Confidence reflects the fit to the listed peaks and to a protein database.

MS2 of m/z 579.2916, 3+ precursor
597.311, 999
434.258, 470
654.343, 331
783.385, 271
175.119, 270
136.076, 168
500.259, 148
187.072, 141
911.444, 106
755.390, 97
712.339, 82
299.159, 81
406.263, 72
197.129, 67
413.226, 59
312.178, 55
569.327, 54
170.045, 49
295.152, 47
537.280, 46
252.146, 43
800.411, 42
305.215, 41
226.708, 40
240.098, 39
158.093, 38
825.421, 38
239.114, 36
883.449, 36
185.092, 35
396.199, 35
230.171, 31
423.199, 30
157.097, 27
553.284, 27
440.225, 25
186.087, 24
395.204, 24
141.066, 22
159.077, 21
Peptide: (+304.21)-EYGEQIDPSTHR
Probability correct: 0.99
PTMs: a TMTpro tag on the N-terminus
Elemental formula: C68[13C]7H115N19[15N]2O26
Monoisotopic mass: 1734.8498 Da
Share of listed intensity explained: 65%
Bonds covered: 10 of 11
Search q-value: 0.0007
Taxon: Rattus norvegicus
Residues the ladder does not order: Y2-G3
Ion assignments: b1 = 434.258; b3 = 654.343; b4 = 783.385; y1 = 175.119; imm Y = 136.076; y4 = 500.259; internal GE = 187.072; b5 = 911.444; a4 = 755.390; y6 = 712.339; y5^2 = 299.159; a1 = 406.263; y3 = 413.226; y2 = 312.178; a2 = 569.327; y2-17 = 295.152; cleaved tag = 305.215; y1-17 = 158.093; y7 = 825.421; internal TH = 239.114; a5 = 883.449; internal PS = 185.092; y3-17 = 396.199; internal PSTH = 423.199; internal PS-28 = 157.097; internal GE-28 = 159.077

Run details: organism=Rattus norvegicus. Sample details: material: whole brain. Digestion: trypsin. The measurements used Orbitrap Fusion as the mass spectrometer and HCD for fragmentation.